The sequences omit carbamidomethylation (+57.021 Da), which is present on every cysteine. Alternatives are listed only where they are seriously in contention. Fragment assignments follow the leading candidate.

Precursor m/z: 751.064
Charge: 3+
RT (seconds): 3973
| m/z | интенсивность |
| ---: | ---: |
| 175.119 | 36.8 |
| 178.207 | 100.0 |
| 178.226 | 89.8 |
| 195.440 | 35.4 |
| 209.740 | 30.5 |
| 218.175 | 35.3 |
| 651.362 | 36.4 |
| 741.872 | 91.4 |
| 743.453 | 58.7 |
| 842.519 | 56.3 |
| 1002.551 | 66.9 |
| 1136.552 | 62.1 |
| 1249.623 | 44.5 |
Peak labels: 175.12 y1, 651.36 y10++, 743.45 y5, 842.52 y6, 1002.55 y7, 1136.55 b11, 1249.62 b12
Proposed peptide: IFHPNVGANGEICVNVLK[GG]R - 90%
Mods: a diglycine remnant of ubiquitin on K18
Monoisotopic mass: 2250.1692 Da
Explained intensity: 49%
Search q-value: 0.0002
Order taken from the database: I1-N9, G10-E11, N15-K18

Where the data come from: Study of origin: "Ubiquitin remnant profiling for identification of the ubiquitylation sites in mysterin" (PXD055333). The analysed material came from Homo sapiens. Recorded for this sample: strain: HEK293T; material: cells; genotype: mysterin RING finger and ATPase mutant (H4014N/K2426A/K2775A) overexpression; extract: K-ε-GG ubiquitin remnant peptide enrichment. Digestion protease: trypsin. Spectra from Orbitrap Fusion Lumos, fragmentation method HCD.